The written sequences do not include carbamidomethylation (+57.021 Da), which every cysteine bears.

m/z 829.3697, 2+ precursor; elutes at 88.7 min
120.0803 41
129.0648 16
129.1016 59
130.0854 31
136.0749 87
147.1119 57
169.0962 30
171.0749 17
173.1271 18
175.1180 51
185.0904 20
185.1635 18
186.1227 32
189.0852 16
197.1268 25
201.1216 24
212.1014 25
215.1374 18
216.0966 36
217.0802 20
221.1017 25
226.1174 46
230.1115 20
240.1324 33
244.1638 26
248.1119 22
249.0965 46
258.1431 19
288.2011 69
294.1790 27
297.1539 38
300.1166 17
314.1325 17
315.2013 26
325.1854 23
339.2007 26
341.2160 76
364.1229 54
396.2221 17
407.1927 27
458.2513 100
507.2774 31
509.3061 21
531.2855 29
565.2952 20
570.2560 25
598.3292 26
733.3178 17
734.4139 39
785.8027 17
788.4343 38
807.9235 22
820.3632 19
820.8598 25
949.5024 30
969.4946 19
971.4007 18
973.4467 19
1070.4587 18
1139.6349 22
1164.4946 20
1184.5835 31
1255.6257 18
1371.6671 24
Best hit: QHDLTQMAYYMEK
How sure: 90%
Mods: none | Chemical formula: C72H108N18O23S2 | Monoisotopic mass: 1656.7276 Da | Error: -1.7 ppm | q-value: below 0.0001 | Protein's organism: Sparus aurata | Measured neutral mass: 1656.725 Da | Residues the ladder does not order: Q1-L4, T5-A8, M11-E12
Interpreted peaks:
mz,ion
147.1119,y1
407.1927,y3
570.2560,y4
733.3178,y5
1164.4946,y9
129.1016,y1-H2O
130.0854,y1-NH3
258.1431,y2-H2O
248.1119,b2-H2O
249.0965,b2-NH3
364.1229,b3-NH3
1070.4587,b9-H2O
820.3632,precursor-H2O++
820.8598,precursor-NH3++
136.0749,immonium Y

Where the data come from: Organism of origin: Sparus aurata. Sample details: material: skin mucus; treatment: repeated net-handling. Enzymatic digestion was performed using trypsin. Mass spectrometer used: Q Exactive.